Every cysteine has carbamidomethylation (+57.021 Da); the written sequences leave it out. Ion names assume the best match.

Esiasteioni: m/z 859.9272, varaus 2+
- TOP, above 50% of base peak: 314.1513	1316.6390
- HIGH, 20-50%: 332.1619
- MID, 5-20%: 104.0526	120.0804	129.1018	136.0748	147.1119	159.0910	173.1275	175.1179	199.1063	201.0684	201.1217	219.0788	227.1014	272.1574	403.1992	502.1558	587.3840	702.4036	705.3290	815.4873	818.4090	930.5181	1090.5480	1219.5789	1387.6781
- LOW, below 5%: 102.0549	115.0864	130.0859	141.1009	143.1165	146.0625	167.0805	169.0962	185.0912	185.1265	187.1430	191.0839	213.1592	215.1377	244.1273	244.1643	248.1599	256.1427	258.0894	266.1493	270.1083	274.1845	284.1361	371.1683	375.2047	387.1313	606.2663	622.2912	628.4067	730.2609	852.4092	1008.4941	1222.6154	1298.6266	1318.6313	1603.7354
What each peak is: 175.12: y1 +R; 274.18: y2 +V; 587.38: y5 +SLI; 702.40: y6 +D; 815.49: y7 +L; 930.52: y8 +D; 1090.55: y9 +C; 1219.58: y10 +E; 1316.64: y11 +P; 1387.68: y12 +A; 219.08: b2 +MS; 332.16: b3 +L; 403.20: b4 +A; 1298.63: y11-H2O; 201.07: b2-H2O; 314.15: b3-H2O; 191.08: a2; 375.20: a4; 141.10: int AP-CO; 169.10: int AP; 173.13: int SL-CO; 185.13: int LA; 199.11: int PE-CO; 201.12: int SL; 213.16: int IV; 227.10: int PE; 272.16: int SLA; 387.13: int PEC; 502.16: int PECD; 730.26: int PECDLD; 102.05: Imm-E; 104.05: Imm-M
Candidate peptides:
  MSLAPECDLDSLIVR (0.99)
Elemental formula: C72H123N19O25S2
Calculated monoisotopic mass: 1717.8379 Da
Error: +1.1 ppm
Explained intensity: 77%
Bond coverage: 11 of 14
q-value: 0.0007
From protein: 26S proteasome regulatory subunit 6B homolog (DASC09_022600, A0AAV5QKA2)
Position in protein: 355-369
Neutral mass: 1717.840 Da
Order not shown by the fragments: M1-S2, S11-I13

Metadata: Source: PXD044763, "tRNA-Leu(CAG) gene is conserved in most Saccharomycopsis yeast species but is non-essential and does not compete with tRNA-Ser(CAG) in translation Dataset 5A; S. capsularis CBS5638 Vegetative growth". Source species: Saccharomycopsis capsularis. Sample conditions: strain: CBS5638; material: cells; time: 3 days (vegetative growth); medium: YPD agar. The sample was digested using trypsin. Measurements were performed with Q Exactive as the instrument. The peak lists were processed by MaxQuant, which moves fragments of known charge to their 1+ m/z.